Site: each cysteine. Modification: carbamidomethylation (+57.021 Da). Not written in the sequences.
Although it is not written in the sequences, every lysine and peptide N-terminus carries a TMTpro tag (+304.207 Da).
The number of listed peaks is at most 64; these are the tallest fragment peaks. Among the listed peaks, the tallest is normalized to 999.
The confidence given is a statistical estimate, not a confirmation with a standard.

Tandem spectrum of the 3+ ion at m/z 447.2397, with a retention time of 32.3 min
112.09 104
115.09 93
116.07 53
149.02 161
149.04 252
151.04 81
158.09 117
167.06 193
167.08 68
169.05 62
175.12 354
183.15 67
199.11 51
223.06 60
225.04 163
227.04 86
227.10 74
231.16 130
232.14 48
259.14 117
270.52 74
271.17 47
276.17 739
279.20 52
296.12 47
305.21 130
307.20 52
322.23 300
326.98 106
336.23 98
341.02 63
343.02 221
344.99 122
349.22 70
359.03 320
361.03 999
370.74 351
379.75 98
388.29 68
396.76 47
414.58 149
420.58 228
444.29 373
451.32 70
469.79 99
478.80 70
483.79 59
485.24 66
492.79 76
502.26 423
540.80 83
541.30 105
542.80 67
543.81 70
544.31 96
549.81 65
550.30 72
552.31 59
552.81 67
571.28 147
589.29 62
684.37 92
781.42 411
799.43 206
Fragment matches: 112.09 -> imm R-17; 158.09 -> y1-17; 175.12 -> y1; 231.16 -> b1^2+; 259.14 -> y2-17; 271.17 -> b2-17^2+; 276.17 -> y2; 305.21 -> whole tag; 336.23 -> b3^2+; 370.74 -> b4-98^2+; 414.58 -> p-98^3+; 483.79 -> b6-98^2+; 485.24 -> y4-17; 502.26 -> y4; 571.28 -> y5-98; 684.37 -> y6-98; 781.42 -> y7-98
Best match: RPLS[Phospho]PETR (prob. 99%)
PTMs: phosphorylation on S4; Chemical formula: C48[13C]7H96N15[15N]2O19P; Calculated mass: 1338.6982 Da; Share of listed intensity explained: 37%; Bonds covered: 5 of 7; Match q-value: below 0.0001; From protein: Rho GTPase-activating protein 23 (ARHGAP23, Q9P227); Neutral mass: 1338.697 Da; Stretches of unproven order: P2-L3, P5-E6

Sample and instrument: Taxon: Homo sapiens. Proteins were digested with trypsin. The mass spectrometer used was Orbitrap Fusion Lumos, with HCD as the fragmentation method.